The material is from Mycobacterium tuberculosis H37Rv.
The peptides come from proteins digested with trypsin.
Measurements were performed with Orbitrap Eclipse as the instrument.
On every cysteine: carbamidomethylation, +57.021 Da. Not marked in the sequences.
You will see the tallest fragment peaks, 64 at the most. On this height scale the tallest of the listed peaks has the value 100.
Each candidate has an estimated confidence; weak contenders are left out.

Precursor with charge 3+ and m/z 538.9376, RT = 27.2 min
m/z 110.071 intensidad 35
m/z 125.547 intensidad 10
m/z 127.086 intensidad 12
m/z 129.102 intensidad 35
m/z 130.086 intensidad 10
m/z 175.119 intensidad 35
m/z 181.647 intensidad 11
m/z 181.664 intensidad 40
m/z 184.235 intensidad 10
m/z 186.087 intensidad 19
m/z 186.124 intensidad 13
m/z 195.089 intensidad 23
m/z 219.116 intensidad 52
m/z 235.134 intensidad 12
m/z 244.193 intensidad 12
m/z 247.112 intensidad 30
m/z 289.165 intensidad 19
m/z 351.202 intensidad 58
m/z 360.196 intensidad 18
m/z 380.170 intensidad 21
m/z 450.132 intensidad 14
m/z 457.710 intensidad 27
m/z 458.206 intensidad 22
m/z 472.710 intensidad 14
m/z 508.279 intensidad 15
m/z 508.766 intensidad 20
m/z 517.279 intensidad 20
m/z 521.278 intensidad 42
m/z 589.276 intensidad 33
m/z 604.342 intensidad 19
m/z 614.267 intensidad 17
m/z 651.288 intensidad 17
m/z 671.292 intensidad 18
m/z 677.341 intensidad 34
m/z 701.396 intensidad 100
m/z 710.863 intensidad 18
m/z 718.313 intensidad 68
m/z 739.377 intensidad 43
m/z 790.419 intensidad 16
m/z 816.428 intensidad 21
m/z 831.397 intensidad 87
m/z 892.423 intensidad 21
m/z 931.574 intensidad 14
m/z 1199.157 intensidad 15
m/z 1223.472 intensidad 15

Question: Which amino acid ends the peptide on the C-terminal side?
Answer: Arginine [R].

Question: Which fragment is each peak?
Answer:
110.07 → immonium H
175.12 → y1+
186.09 → GGA internal
195.09 → b2+
351.20 → y6++
380.17 → b5+
457.71 → b10++
604.34 → y5+
614.27 → b7+
671.29 → b8+
701.40 → y6+
710.86 → y14++
739.38 → y15++
816.43 → y7+

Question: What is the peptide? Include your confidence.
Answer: HGGGAFSGKDPSKVDR [0.99]
Likely interfering peptide: M[+15.9949]VLEQGDGGR [z=2] - b2+ 247.11, y3+ 289.17, b3+ 360.20, y7+ 718.31, y8+ 831.40